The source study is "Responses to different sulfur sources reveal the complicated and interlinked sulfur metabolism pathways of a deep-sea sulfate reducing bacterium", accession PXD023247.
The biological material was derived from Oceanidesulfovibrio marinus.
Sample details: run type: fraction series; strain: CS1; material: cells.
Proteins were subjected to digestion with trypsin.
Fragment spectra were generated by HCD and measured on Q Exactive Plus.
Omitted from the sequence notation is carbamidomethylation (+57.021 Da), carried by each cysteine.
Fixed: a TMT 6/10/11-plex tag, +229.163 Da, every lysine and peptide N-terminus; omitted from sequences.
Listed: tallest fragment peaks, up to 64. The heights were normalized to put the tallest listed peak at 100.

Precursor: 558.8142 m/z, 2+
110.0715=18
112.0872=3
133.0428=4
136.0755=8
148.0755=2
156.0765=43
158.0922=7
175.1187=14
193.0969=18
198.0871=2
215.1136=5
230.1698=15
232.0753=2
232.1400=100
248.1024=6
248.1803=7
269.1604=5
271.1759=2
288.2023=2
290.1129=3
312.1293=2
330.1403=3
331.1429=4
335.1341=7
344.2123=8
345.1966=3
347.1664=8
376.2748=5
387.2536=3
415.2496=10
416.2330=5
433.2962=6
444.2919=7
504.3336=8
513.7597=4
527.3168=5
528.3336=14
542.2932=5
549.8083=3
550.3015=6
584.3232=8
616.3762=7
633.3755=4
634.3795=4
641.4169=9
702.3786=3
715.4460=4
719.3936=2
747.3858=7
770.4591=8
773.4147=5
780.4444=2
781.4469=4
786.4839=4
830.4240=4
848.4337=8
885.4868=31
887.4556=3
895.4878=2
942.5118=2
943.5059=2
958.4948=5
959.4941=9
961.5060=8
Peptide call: NALLEDGR
Posterior probability: 0.99
Chemical formula: C44[13C]4H82N13[15N]O16
Precursor error: +0.1 ppm
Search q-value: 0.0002
Source protein: Integration host factor subunit beta (DQK91_09890, A0A6P1ZHT3)
Residues: 34-41
Measured neutral mass: 1115.614 Da
Ion assignments: 175.12 [y1]; 232.14 [y2]; 347.17 [y3]; 702.38 [y6]; 773.41 [y7]; 344.21 [b1]; 415.25 [b2]; 528.33 [b3]; 641.42 [b4]; 770.46 [b5]; 885.49 [b6]; 942.51 [b7]; 158.09 [y1-NH3]; 215.11 [y2-NH3]; 330.14 [y3-NH3]; 387.25 [a2]; 549.81 [parent-H2O++]; 550.30 [parent-NH3++]; 112.09 [R-NH3 immonium]; 230.17 [whole tag]